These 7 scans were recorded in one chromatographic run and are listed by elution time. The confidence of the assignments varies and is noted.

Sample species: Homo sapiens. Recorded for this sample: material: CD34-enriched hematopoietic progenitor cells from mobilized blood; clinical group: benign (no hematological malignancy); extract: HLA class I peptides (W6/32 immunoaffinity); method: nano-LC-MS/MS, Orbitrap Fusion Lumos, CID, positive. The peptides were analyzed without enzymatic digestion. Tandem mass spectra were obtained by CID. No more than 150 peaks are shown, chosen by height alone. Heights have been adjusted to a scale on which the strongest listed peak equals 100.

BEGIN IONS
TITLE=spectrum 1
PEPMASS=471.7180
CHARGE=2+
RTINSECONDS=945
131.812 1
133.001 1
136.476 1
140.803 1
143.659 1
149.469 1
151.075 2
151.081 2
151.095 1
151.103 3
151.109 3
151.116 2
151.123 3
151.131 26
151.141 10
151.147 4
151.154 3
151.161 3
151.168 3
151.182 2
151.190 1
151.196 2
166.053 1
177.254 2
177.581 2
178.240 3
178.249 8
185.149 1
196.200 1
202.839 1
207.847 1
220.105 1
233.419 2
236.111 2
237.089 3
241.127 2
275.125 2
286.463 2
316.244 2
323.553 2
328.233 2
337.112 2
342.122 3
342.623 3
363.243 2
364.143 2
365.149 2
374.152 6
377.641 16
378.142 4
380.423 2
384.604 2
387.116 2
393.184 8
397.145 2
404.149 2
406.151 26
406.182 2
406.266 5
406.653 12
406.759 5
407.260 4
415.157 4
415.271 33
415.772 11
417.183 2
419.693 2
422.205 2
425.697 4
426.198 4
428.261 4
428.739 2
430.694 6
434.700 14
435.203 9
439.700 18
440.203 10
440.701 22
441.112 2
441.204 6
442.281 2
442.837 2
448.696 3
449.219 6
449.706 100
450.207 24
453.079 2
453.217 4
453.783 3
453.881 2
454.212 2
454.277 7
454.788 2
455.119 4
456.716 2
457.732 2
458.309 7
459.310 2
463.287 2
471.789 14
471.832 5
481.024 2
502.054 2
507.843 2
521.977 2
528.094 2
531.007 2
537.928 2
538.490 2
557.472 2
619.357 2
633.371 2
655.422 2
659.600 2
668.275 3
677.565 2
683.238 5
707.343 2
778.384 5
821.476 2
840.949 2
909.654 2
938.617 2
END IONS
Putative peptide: unknown

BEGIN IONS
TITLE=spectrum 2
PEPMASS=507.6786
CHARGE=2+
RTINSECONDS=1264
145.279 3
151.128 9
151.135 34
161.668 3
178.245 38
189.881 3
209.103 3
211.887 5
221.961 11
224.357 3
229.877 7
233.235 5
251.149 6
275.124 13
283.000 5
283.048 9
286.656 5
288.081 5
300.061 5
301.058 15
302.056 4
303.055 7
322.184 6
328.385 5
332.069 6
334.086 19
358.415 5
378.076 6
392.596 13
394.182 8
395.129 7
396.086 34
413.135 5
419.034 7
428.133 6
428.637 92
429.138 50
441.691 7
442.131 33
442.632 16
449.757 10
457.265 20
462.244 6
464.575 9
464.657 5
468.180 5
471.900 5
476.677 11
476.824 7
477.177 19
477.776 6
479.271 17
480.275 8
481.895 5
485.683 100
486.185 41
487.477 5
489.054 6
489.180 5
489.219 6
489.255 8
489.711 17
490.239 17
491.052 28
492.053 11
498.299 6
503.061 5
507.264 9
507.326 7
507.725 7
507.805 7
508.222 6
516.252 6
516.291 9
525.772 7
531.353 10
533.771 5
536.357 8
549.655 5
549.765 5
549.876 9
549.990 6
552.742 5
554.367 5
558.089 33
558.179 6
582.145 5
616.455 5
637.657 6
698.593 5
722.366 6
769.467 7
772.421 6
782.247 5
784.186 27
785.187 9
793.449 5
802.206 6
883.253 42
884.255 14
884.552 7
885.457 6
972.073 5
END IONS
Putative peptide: unidentified

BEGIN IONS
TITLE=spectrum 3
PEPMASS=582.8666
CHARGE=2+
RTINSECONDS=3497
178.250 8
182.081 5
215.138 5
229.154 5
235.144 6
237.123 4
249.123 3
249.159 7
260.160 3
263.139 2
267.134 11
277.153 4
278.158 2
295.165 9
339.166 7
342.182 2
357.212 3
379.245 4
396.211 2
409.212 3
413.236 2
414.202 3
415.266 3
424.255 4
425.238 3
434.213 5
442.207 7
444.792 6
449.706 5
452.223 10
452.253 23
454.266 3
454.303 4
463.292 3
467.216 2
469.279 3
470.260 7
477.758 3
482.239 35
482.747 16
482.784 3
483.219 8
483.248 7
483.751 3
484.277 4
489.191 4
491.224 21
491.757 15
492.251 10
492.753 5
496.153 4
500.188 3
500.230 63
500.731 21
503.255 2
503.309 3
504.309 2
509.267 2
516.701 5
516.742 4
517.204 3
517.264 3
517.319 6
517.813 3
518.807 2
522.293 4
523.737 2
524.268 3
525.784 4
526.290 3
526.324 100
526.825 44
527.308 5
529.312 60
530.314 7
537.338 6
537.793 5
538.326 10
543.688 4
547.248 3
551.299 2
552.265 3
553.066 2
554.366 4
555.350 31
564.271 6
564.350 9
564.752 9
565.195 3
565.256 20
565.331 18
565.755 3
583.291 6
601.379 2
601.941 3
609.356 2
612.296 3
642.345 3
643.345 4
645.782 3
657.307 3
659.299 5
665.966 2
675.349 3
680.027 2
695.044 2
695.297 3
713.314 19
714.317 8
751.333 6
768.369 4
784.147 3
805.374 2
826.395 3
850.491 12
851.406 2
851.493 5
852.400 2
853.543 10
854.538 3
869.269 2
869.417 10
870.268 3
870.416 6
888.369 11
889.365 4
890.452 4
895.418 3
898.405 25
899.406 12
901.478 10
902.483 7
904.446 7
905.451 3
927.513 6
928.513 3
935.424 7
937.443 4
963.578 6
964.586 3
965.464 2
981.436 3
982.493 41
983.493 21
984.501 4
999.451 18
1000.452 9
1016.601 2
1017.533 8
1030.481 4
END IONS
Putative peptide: no peptide assigned
Several fragments fit a peptide of similar m/z: NHSLPSDFTF, charge 2, m/z 582.77; its peaks: y(2) 267.134, y(3) 414.202, b(4) 452.223, y(6) 713.314, b(7) 751.333, y(7) 826.395, b(8) 898.405, b(9) 999.451

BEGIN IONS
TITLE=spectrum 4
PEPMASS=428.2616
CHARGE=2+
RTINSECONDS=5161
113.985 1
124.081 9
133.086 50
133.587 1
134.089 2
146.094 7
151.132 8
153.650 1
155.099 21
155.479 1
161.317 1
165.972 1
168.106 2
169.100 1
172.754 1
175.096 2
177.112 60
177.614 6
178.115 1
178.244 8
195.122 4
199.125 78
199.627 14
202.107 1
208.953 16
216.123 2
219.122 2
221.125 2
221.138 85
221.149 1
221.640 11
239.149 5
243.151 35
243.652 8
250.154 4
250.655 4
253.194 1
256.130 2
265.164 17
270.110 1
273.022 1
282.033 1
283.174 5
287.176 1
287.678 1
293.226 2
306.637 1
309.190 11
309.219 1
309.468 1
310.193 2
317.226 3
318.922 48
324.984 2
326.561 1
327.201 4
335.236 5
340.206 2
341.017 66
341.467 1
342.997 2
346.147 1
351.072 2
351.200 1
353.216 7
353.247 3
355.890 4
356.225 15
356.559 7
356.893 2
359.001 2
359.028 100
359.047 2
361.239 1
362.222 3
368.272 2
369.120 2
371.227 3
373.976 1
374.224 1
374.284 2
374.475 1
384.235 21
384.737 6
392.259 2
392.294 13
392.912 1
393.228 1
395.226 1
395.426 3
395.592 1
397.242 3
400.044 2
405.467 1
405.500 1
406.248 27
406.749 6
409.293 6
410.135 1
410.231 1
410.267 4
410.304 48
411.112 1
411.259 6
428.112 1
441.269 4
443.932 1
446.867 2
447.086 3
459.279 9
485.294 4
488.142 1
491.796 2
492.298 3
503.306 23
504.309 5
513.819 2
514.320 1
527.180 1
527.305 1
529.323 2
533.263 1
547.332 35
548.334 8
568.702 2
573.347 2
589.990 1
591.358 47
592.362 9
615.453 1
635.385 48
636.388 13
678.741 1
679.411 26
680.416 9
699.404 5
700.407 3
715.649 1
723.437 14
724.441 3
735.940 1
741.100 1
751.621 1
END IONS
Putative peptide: no peptide assigned

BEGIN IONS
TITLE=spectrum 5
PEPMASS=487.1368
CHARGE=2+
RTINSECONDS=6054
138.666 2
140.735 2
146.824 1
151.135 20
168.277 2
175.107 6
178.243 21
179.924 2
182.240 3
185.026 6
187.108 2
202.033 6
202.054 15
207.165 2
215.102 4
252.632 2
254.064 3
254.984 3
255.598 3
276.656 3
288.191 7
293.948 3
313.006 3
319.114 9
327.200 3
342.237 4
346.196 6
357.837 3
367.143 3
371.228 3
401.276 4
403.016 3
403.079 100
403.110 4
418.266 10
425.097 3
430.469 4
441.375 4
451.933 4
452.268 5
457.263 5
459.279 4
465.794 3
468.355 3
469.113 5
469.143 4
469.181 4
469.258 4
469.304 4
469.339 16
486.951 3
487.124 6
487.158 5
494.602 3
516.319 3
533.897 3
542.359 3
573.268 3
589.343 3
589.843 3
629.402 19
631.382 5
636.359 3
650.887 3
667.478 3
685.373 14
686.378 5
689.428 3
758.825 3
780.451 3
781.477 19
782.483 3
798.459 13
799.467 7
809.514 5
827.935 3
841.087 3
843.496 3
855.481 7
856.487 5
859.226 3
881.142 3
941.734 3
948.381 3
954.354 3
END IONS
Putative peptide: unidentified
Several fragments fit a peptide of similar m/z: FLIAALDVL, charge 2, m/z 487.80; its peaks: y(3) 346.196, y(4) 459.279, b(5) 516.319, b(6) 629.402, b(8) 843.496

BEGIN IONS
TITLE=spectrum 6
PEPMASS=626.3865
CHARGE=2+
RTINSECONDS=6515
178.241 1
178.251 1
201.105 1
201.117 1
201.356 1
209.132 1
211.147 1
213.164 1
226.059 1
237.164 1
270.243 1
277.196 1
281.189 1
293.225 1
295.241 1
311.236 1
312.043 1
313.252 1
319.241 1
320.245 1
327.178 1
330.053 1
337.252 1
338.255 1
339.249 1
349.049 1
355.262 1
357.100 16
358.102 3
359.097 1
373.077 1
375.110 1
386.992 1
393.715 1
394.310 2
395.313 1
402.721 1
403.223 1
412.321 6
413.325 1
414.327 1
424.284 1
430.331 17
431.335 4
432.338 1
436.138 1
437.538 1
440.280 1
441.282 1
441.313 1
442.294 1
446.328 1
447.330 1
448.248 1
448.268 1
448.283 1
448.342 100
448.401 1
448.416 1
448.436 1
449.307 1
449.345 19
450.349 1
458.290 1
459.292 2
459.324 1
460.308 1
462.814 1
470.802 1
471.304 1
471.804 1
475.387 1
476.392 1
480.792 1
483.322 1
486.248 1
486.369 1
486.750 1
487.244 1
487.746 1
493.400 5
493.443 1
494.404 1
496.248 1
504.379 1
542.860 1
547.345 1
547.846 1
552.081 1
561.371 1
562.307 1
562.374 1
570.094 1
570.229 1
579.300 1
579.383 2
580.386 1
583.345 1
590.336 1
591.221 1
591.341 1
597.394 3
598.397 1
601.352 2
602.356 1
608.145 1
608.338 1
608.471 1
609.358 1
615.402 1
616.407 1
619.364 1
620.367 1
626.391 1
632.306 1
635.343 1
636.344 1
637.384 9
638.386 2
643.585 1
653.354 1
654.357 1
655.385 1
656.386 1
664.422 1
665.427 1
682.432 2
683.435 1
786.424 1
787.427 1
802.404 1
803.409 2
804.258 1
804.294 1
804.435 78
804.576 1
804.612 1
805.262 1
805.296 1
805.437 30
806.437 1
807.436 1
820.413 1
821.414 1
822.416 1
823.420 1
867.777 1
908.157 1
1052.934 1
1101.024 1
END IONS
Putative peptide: no confident match

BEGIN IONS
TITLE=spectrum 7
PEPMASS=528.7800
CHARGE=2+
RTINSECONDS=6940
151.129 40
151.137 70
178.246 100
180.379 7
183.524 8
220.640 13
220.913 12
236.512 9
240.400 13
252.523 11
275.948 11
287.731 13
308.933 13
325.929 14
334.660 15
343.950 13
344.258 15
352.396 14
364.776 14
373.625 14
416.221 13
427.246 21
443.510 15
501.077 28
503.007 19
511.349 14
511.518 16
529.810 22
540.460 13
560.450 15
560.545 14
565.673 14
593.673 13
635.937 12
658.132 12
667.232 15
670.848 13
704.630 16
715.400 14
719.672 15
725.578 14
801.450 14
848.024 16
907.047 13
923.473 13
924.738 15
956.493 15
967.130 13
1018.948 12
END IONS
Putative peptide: no confident match